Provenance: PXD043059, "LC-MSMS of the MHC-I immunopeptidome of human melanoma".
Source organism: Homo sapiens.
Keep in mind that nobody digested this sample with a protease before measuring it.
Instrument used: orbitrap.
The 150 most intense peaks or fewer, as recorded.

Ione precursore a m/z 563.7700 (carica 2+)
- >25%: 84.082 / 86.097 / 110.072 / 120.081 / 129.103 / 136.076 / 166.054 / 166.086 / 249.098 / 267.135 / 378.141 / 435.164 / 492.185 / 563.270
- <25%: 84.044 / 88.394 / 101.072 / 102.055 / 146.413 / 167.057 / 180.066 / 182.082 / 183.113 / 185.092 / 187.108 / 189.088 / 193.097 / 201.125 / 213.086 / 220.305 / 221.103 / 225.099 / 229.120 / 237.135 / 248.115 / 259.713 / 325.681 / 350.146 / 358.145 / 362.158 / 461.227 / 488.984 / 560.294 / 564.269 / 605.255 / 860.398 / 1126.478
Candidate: SHHVVDGQTF (0.99)
Modified residues: none
Molecular formula: C49H71N15O16
Calculated monoisotopic mass: 1125.5203 Da
Share of listed intensity explained: 23%
Backbone bonds with an ion: 6 of 9
Protein: Nuclear receptor subfamily 4 group A member 2 (NR4A2, P43354)
Protein positions: 209-218
Species: Homo sapiens
Residues whose order the peaks leave open: S1-H2, D6-Q8
Interpreted peaks: 166.09 (y1); 267.14 (y2); 225.10 (b2); 362.16 (b3); 461.23 (b4); 560.29 (b5); 860.40 (b8); 84.04 (imm Q-NH3); 101.07 (imm Q); 110.07 (imm H); 120.08 (imm F)